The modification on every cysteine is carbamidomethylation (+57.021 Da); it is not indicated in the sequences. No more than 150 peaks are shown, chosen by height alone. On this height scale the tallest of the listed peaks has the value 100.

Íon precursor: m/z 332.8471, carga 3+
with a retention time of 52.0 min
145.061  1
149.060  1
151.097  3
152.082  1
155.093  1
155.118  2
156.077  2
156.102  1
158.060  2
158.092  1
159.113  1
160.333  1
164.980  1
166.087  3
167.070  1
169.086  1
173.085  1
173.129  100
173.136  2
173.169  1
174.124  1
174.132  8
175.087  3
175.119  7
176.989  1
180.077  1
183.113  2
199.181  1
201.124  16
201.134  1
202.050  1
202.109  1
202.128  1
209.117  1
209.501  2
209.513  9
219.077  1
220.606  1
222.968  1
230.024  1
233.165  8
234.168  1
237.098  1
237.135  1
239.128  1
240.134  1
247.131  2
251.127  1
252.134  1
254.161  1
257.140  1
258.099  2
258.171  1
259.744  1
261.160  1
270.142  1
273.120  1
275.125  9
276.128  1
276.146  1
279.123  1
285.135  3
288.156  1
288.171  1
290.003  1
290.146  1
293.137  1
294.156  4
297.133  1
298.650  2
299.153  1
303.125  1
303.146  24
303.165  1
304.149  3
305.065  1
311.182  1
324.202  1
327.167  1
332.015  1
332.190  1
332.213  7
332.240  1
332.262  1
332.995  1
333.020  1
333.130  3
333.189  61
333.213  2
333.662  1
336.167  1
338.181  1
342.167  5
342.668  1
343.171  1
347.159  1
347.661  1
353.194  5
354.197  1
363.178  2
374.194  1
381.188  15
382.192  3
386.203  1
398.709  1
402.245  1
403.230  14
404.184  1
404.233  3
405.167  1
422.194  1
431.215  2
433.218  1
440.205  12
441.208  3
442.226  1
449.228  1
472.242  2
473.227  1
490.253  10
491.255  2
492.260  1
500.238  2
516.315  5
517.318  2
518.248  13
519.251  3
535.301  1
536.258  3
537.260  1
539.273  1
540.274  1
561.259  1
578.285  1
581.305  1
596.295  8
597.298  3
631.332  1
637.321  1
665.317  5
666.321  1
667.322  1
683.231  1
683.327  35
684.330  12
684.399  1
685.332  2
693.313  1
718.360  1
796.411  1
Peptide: ISLSGVHHF, probability 0.99
Modifications: none
Chemical formula: C46H69N13O12
Precursor error: +0.6 ppm
Matched intensity: 54%
Cleavages seen: 8 of 8
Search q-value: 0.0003
Observed mass: 995.519 Da
Stretches of unproven order: none
Ions assigned: int(SG) at 145.061, y1 at 166.087, a2 at 173.129, b2-H2O at 183.113, b2 at 201.124, y3^2 at 220.606, int(VH) at 237.135, int(HH-CO) at 247.131, y4^2 at 270.142, int(HH) at 275.125, int(HH) iso1 at 276.128, y2-H2O at 285.135, int(SLS) at 288.156, int(GVH) at 294.156, y5^2 at 298.650, y5^2 iso1 at 299.153, y2 at 303.146, y2 iso1 at 304.149, y6^2 at 342.167, y6^2 iso1 at 342.668, y6^2 iso2 at 343.171, int(VHH) at 374.194, int(SGVH) at 381.188, int(SGVH) iso1 at 382.192, y7^2 at 398.709, y3-H2O at 422.194, int(GVHH) at 431.215, y8-H2O^2 at 433.218, y3 at 440.205, y3 iso1 at 441.208, y8^2 at 442.226, y4 at 539.273, y4 iso1 at 540.274, y5 at 596.295, y5 iso1 at 597.298, y6-H2O at 665.317, y6-H2O iso1 at 666.321, y6-H2O iso2 at 667.322, y6 at 683.327, y6 iso1 at 684.330, y6 iso2 at 685.332, y7 at 796.411

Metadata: Species sampled: Mus musculus. Recorded for this sample: material: cerebrospinal fluid. The proteins had been digested by trypsin. The measurements used Q Exactive HF as the mass spectrometer and HCD for fragmentation.